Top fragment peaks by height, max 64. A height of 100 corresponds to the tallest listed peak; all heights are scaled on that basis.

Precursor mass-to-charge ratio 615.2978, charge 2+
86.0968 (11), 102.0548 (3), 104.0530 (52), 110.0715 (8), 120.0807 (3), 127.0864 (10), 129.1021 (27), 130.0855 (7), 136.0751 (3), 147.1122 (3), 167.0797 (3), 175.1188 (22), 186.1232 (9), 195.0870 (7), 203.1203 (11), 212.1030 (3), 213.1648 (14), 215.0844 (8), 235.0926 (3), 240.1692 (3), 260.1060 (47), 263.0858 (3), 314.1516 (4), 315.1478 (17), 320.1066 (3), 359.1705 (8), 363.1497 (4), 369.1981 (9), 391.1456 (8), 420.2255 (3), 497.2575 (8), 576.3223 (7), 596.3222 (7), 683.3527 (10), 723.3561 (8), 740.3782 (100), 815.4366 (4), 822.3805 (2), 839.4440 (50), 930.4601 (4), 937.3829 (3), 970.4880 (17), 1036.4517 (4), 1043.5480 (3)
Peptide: AGMMVGSVQGHR
Reliability: 0.99
Modified residues: none
Calculated monoisotopic mass: 1228.5805 Da
Intensity explained: 68%
Bonds covered: 8 of 11
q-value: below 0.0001
From protein: Cornifelin (DPMN_054668, A0A9D4CQT2)
Order not shown by the fragments: A1-M3, G10-H11
Fragment annotation: 104.05: immonium M, 110.07: immonium H, 175.12: y(1), 195.09: int. GH, 235.09: int. MM-28, 260.11: b(3), 263.09: int. MM, 320.11: int. GMM, 363.15: a(4), 369.20: y(3), 391.15: b(4), 420.23: y(8)^2, 497.26: y(4), 596.32: y(5), 683.35: y(6), 723.36: y(7)-17, 740.38: y(7), 839.44: y(8), 970.49: y(9)

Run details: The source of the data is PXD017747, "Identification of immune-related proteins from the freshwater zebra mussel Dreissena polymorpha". Organism of origin: Dreissena polymorpha. The protease here was trypsin. Instrument used: Q Exactive HF.